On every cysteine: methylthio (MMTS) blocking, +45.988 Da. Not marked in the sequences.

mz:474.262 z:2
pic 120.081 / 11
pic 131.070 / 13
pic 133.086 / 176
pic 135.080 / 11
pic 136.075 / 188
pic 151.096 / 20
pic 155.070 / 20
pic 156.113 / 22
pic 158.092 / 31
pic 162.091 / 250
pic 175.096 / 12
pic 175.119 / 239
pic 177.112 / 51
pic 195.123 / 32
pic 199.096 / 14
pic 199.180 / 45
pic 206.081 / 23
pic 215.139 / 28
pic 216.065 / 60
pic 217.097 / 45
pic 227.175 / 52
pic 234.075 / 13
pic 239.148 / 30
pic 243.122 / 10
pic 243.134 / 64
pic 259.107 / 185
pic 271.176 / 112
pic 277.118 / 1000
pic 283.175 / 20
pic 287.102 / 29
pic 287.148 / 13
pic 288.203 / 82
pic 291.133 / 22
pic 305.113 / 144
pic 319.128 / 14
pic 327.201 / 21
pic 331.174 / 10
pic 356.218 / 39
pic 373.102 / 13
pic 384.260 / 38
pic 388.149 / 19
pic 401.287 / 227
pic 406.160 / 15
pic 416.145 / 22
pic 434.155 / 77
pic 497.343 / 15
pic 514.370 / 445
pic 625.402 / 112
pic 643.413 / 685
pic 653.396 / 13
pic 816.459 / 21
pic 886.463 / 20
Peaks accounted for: 175.119 y1, 288.203 y2, 401.287 y3, 514.370 y4, 643.413 y5, 305.113 b2, 434.155 b3, 158.092 y1-NH3, 271.176 y2-NH3, 384.260 y3-NH3, 497.343 y4-NH3, 625.402 y5-H2O, 287.102 b2-H2O, 416.145 b3-H2O, 277.118 a2, 406.160 a3, 199.180 internal II-CO, 215.139 internal EI-CO, 227.175 internal II, 243.134 internal EI, 356.218 internal EII, 136.075 immonium Y
Call: [Delta:H(2)C(2)]-DYEIIIR
Est. probability: 80%

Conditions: Source organism: Marchantia polymorpha. Protein digestion was performed with trypsin. The measurements used Orbitrap Exploris 480 as the mass spectrometer and HCD for fragmentation.